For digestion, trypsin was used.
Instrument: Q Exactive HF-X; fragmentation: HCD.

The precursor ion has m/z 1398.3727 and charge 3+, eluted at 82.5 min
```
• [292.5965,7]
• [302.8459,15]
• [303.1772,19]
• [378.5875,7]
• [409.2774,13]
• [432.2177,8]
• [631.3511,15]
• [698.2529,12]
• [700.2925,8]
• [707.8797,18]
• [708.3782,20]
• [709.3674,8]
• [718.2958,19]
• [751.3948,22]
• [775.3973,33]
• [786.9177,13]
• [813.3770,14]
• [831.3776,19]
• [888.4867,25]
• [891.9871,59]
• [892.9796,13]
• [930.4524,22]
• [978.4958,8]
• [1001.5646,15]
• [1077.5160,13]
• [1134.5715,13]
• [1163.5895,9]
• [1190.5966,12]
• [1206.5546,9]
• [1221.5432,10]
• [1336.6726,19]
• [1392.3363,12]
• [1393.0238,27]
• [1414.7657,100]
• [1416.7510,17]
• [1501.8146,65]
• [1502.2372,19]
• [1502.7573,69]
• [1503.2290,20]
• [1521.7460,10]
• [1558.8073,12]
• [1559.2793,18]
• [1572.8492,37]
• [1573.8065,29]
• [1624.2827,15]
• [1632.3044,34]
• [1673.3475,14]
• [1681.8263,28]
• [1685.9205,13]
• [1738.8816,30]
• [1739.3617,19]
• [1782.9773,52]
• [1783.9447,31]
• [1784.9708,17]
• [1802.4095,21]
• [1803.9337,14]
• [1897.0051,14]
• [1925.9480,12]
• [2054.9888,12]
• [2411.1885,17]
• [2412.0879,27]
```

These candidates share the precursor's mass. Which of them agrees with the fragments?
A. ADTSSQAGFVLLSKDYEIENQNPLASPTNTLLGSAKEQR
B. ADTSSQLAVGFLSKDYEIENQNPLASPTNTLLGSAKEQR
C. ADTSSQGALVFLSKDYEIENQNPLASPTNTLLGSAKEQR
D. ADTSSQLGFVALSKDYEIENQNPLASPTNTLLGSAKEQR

Answer: C

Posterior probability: 99%
Peaks accounted for: 303.1772: y2, 432.2177: y3, 631.3511: y5, 700.2925: b8-H2O, 707.8797: y13++, 708.3782: y13++ isotope, 718.2958: b8, 751.3948: y14++, 775.3973: y7, 786.9177: y15++, 813.3770: b9-H2O, 831.3776: b9, 888.4867: y8, 891.9871: y17++, 930.4524: b10, 1001.5646: y9, 1077.5160: b11, 1134.5715: y21++, 1190.5966: b12, 1414.7657: y13, 1501.8146: y14, 1502.2372: y27++, 1502.7573: b15-H2O, 1558.8073: y28++, 1572.8492: y15, 1632.3044: y29++, 1673.3475: y30-NH3++, 1685.9205: y16, 1782.9773: y17, 1802.4095: y33++, 1897.0051: y18, 1925.9480: b18, 2054.9888: b19